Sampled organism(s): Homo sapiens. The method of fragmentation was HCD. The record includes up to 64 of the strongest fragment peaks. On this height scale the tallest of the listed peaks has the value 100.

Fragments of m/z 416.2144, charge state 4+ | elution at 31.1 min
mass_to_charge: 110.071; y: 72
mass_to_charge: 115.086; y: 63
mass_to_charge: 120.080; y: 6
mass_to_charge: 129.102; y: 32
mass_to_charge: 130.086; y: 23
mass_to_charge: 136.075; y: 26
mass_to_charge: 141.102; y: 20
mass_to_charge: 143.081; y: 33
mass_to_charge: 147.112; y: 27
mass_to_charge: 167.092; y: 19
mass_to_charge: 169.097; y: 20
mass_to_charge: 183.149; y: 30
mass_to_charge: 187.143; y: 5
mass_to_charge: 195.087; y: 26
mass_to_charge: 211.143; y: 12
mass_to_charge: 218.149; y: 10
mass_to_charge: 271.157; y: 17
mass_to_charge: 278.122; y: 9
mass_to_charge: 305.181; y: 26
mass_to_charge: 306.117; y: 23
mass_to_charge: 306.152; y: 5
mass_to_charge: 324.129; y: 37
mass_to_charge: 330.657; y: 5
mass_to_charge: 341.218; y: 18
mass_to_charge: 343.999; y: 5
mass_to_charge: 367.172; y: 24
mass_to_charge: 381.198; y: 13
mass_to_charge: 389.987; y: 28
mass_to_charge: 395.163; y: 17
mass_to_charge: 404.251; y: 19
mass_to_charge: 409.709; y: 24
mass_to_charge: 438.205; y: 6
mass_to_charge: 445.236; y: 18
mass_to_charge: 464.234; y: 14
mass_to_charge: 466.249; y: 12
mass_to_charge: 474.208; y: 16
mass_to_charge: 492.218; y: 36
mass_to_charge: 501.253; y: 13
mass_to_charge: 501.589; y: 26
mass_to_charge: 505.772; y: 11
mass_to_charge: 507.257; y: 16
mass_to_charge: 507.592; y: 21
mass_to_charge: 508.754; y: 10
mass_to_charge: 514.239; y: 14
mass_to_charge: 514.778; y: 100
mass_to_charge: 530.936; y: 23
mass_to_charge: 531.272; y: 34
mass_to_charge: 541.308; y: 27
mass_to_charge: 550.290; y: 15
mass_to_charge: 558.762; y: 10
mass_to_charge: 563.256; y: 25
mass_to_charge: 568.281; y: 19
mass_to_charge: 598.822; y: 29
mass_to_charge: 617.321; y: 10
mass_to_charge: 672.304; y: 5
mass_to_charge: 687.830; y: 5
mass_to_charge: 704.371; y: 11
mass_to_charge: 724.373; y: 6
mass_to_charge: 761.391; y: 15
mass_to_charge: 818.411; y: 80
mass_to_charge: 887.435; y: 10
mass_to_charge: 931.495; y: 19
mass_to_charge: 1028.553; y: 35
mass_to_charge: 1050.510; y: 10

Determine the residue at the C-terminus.
K (lysine).

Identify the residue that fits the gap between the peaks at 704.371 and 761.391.
The step is 57.020; glycine (G) has residue mass 57.021 and matches it.

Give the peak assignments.
147.112	y1 +K
218.149	y2 +A
305.181	y3 +S
404.251	y4 +V
541.308	y5 +H
271.157	y5^2
704.371	y6 +Y
761.391	y7 +G
381.198	y7^2
818.411	y8 +G
409.709	y8^2
931.495	y9 +L
466.249	y9^2
1028.553	y10 +P
514.778	y10^2
598.822	y12^2 +PA
445.236	y13^3 +H
507.257	y15^3 +EG
530.936	y16^3 +A
143.081	b2 +AA
563.256	b6
129.102	y1-H2O
130.086	y1-NH3
505.772	y10-H2O^2
115.086	a2
141.102	int. PA-CO
167.092	int. GH-CO
169.097	int. PA
183.149	int. PL-CO
195.087	int. GH
211.143	int. PL
306.117	int. EGH-H2O
306.152	int. HPA
324.129	int. EGH
395.163	int. AEGH
110.071	immonium H
136.075	immonium Y
507.592	y15^3 iso1
531.272	y16^3 iso1

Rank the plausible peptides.
1) AAEGHPAPLGGYHVSAK	0.99

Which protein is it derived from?
Histone deacetylase 7 (HDAC7, Q8WUI4), residues 802 to 818.